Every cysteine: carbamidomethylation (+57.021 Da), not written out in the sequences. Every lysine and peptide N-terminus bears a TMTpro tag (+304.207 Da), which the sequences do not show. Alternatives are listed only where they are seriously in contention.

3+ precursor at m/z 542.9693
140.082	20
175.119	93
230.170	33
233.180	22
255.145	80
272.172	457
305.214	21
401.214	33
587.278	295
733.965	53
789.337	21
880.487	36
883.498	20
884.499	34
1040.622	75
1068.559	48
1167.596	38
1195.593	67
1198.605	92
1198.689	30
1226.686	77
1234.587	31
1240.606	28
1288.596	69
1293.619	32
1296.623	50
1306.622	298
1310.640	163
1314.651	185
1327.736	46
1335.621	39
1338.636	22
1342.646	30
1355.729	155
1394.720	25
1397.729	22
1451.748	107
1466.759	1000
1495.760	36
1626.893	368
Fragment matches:
  175.119 y1 +R
  272.172 y2 +P
  401.214 y3 +E
  587.278 y5 +GE
  789.337 y7 +SN(+0.98)
  1040.622 b4
  1226.686 b6 +GE
  1355.729 b7 +E
  255.145 y2-17
  1198.689 a6
  1327.736 a7
  1626.893 p
  305.214 tag ion
Putative peptide: TKSN(+0.98)GEEPR (0.98)
Modified residues: deamidation on N4; Formula: C56[13C]14H117N15[15N]4O24; Calculated monoisotopic mass: 1625.8870 Da; Cleavages seen: 5 of 8; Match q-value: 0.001; Neutral mass: 1625.886 Da

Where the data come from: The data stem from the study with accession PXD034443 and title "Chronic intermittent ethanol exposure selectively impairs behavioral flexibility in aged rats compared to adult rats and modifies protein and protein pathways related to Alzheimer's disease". This one is from Rattus norvegicus. Sample conditions: material: hippocampus; time: aged (70 weeks old at start); tmt mix: ethanol gavage and water gavage rats; fraction: 21. Digestion enzyme: trypsin. Run on Q Exactive HF.